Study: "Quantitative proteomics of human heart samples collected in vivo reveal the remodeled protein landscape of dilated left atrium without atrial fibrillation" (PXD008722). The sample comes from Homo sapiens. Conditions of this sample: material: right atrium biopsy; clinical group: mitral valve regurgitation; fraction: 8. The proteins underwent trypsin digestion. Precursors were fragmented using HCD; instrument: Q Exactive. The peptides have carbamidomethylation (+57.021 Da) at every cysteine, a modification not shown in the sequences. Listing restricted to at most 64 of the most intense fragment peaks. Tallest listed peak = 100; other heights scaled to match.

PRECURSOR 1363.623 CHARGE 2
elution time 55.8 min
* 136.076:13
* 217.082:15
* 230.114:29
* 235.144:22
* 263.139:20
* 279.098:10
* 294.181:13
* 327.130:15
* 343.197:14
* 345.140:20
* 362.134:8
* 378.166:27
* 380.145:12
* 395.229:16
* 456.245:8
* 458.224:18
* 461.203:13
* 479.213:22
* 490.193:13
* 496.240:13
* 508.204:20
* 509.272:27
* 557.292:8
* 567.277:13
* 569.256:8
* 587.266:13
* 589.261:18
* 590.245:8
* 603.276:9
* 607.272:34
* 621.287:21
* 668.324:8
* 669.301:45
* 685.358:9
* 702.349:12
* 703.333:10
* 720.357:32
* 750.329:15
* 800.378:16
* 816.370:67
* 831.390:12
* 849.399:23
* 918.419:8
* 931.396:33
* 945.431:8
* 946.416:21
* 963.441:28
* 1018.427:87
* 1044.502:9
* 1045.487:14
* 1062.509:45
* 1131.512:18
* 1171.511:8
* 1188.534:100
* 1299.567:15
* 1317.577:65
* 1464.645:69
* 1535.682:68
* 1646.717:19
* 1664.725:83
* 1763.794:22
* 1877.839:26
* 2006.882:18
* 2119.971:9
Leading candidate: VYDTQLENVEAFEGLSDFCNTFK
Confidence in the match: 99%
Theoretical neutral mass: 2725.2218 Da
Intensity explained: 90%
Protein: Dysferlin (DYSF, O75923)
Precursor neutral mass: 2725.231 Da
Peak labels: 136.076 [Y immonium] | 217.082 [DT internal] | 230.114 [TQ internal] | 235.144 [a_2] | 263.139 [b_2] | 279.098 [YD internal] | 294.181 [y_2] | 327.130 [DTQ-H2O internal] | 343.197 [TQL internal] | 345.140 [DTQ internal] | 362.134 [YDT-H2O internal] | 378.166 [b_3] | 380.145 [YDT internal] | 395.229 [y_3] | 456.245 [LENV internal] | 458.224 [DTQL internal] | 461.203 [b_4-H2O] | 479.213 [b_4] | 508.204 [YDTQ internal] | 509.272 [y_4] | 589.261 [b_5-H2O] | 590.245 [b_5-NH3] | 607.272 [b_5] | 669.301 [y_5] | 702.349 [b_6-H2O] | 703.333 [b_6-NH3] | 720.357 [b_6] | 816.370 [y_6] | 831.390 [b_7-H2O] | 849.399 [b_7] | 931.396 [y_7] | 945.431 [b_8-H2O] | 946.416 [b_8-NH3] | 963.441 [b_8] | 1018.427 [y_8] | 1044.502 [b_9-H2O] | 1045.487 [b_9-NH3] | 1062.509 [b_9] | 1131.512 [y_9] | 1171.511 [y_10-NH3] | 1188.534 [y_10] | 1299.567 [y_11-H2O] | 1317.577 [y_11] | 1464.645 [y_12] | 1535.682 [y_13] | 1646.717 [y_14-H2O] | 1664.725 [y_14] | 1763.794 [y_15] | 1877.839 [y_16] | 2006.882 [y_17] | 2119.971 [y_18]